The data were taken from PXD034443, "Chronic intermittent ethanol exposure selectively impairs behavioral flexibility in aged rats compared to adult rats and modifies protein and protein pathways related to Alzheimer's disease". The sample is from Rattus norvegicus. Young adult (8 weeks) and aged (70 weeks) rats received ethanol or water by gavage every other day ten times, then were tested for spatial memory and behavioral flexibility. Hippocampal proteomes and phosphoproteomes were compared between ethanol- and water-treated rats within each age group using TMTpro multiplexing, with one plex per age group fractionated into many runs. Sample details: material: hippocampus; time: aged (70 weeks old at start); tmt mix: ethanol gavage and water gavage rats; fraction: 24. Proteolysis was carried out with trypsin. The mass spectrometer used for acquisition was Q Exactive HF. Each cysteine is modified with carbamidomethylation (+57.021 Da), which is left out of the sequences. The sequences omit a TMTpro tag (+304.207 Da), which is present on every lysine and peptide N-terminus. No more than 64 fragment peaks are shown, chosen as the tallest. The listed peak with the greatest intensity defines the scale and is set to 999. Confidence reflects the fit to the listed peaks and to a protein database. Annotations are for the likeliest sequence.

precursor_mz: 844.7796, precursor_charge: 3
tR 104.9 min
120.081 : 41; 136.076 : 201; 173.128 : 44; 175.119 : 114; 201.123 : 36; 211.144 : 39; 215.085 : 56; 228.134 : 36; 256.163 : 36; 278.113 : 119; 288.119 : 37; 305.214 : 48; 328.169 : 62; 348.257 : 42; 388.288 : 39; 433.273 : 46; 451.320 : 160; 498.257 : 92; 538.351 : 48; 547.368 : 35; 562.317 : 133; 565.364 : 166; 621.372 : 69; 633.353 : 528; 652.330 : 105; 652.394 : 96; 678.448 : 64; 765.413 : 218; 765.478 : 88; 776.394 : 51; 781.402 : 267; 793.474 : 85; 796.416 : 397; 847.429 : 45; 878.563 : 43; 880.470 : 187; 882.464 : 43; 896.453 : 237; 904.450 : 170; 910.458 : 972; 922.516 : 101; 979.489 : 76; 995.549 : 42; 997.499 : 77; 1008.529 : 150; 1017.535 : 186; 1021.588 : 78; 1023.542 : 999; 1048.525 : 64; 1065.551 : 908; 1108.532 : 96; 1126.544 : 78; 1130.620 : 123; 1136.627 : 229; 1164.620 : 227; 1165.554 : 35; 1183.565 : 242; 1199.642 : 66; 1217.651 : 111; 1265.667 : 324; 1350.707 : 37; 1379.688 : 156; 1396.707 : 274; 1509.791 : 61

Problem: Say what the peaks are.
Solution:
* 175.119 = y1
* 621.372 = y5
* 781.402 = y6
* 880.470 = y7
* 1008.529 = y8
* 1065.551 = y9
* 1164.620 = y10
* 1265.667 = y11
* 1396.707 = y12
* 1509.791 = y13
* 433.273 = b1
* 562.317 = b2
* 633.353 = b3
* 796.416 = b4
* 910.458 = b5
* 1023.542 = b6
* 1136.627 = b7
* 1048.525 = y9-NH3
* 1379.688 = y12-NH3
* 1350.707 = b9-H2O
* 882.464 = a5
* 995.549 = a6
* 173.128 = internal TV-CO
* 201.123 = internal TV
* 228.134 = internal NL
* 278.113 = internal YN
* 120.081 = immonium F
* 136.076 = immonium Y
* 305.214 = tag ion

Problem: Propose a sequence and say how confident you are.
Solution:
1. QEAYNLLMTVGQVCSFLVR, 99%